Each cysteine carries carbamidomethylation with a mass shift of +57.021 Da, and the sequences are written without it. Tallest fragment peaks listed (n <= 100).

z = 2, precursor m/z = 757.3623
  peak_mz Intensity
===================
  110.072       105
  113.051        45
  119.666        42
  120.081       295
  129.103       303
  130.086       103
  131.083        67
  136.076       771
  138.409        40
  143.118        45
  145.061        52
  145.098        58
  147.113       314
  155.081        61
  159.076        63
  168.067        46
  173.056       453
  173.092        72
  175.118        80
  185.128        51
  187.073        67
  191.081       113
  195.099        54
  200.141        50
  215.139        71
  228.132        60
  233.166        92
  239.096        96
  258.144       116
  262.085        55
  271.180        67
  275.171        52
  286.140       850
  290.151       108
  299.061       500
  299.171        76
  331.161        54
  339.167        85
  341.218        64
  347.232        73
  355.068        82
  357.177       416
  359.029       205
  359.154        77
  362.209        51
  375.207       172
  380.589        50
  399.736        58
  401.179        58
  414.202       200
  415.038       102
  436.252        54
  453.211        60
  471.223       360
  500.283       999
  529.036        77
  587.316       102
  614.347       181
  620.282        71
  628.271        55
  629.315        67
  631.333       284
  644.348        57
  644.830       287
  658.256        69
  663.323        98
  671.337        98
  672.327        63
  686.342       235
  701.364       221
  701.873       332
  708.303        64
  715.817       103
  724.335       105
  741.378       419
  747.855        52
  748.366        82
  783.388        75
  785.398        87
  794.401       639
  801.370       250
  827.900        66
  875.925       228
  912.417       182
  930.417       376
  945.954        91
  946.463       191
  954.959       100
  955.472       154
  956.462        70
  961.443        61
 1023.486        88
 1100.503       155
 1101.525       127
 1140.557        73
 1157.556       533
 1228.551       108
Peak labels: 147.113 = y1, 275.171 = y2, 500.283 = y4, 629.315 = y5, 686.342 = y6, 801.370 = y7, 930.417 = y8, 1157.556 = y11, 671.337 = y13^2, 173.056 = b1, 286.140 = b2, 357.177 = b3, 414.202 = b4, 471.223 = b5, 129.103 = y1-H2O, 130.086 = y1-NH3, 912.417 = y8-H2O, 339.167 = b3-H2O, 453.211 = b5-H2O, 145.061 = a1, 258.144 = a2, 748.366 = p-H2O^2, 228.132 = internal GGL, 299.171 = internal LAGG
Hits: {"[Carbamyl]-ELAGGLEDGEPQQK": "very strong, 99%"}
Mods: carbamylation on the N-terminus | Elemental formula: C62H100N18O26 | Theoretical neutral mass: 1512.7056 Da | Protein: Zinc phosphodiesterase ELAC protein 2 (ELAC2, Q9BQ52) | Protein's organism: Homo sapiens | Order taken from the database: P11-Q12

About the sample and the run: The biological material was derived from Homo sapiens. Experimental condition: strain: U2OS; extract: His10-SUMO-2 conjugate purification (denaturing). The proteins had been digested by trypsin. Fragmentation = HCD.